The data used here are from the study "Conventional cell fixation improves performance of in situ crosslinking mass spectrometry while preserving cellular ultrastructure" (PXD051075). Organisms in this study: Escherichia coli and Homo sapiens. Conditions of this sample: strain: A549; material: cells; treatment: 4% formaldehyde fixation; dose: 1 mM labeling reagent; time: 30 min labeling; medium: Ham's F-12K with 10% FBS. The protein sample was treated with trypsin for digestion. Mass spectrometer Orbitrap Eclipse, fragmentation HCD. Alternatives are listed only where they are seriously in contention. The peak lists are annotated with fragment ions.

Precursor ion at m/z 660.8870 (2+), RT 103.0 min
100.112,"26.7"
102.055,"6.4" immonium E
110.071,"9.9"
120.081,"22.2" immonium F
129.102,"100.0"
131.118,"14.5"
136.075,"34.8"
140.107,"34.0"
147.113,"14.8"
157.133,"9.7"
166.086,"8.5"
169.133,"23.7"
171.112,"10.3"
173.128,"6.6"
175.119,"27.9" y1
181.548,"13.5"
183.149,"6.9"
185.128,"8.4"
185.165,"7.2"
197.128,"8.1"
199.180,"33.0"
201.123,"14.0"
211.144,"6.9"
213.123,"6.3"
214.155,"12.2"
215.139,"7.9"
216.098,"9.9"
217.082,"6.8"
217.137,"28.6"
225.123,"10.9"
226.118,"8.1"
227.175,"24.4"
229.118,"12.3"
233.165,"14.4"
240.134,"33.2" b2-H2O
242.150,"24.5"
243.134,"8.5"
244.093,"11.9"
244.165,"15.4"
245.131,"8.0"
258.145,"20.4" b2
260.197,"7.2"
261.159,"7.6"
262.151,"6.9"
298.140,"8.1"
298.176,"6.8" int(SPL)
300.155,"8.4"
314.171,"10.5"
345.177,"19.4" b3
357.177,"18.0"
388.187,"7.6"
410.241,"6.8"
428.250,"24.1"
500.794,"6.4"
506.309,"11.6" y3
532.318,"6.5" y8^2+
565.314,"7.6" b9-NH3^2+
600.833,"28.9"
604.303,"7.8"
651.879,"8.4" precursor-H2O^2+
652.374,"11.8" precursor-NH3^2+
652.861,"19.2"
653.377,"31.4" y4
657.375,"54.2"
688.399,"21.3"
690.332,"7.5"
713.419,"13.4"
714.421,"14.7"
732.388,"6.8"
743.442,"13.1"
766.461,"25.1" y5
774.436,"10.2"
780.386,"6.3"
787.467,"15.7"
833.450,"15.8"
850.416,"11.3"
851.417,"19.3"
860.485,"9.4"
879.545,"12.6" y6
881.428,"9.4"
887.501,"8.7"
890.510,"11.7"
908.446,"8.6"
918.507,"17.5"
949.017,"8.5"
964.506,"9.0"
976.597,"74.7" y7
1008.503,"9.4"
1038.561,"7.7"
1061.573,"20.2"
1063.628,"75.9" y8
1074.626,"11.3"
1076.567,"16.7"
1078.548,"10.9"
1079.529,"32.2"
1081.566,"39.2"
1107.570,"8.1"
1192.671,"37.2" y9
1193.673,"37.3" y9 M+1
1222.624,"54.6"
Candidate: KESPLLFK(prop)FR
Confidence in the match: 0.90
Elemental formula: C64H101N15O15; Error: -0.5 ppm; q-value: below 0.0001; Protein: Moesin (MSN, P26038); Species: Homo sapiens; Measured neutral mass: 1319.759 Da; Residues whose order the peaks leave open: K8-F9